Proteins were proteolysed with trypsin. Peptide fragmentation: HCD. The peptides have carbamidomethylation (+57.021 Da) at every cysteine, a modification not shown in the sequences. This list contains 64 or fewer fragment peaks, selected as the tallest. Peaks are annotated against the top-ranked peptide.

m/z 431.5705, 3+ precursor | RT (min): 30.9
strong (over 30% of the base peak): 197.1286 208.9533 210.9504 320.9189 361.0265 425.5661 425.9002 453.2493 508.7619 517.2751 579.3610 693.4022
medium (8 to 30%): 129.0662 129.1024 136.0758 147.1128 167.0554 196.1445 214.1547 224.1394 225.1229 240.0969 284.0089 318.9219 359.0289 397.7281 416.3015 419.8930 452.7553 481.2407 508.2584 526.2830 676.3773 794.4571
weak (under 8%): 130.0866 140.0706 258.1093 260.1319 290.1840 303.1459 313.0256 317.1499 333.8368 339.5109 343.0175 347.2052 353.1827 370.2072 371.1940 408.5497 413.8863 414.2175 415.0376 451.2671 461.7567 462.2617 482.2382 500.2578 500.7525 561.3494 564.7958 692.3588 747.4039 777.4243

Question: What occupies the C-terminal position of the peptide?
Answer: K, lysine.

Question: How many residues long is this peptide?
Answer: 10 residues in total.

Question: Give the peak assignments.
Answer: y1 (147.1128), y3 (416.3015), y4 (579.3610), y4^2 (290.1840), y5 (693.4022), y5^2 (347.2052), y6 (794.4571), y6^2 (397.7281), y7^2 (461.7567), y8^2 (526.2830), b3 (371.1940), y1-18 (129.1024), y1-17 (130.0866), y4-18 (561.3494), y5-17 (676.3773), y6-17 (777.4243), y7-18^2 (452.7553), y7-17^2 (453.2493), y8-18^2 (517.2751), b2-18 (224.1394), b2-17 (225.1229), b3-18 (353.1827), b4-18 (481.2407), b8-18^2 (508.2584), b9-18^2 (564.7958), a2 (214.1547), prec-18^3 (425.5661), prec-17^3 (425.9002), int EQ-18 (240.0969), int EQ (258.1093), immonium Y (136.0758)

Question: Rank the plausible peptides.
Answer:
1. QLEQTNYRLK: firm, 99%

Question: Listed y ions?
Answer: y1, y3, y4, y5, y6, y7 and y8.

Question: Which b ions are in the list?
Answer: b3.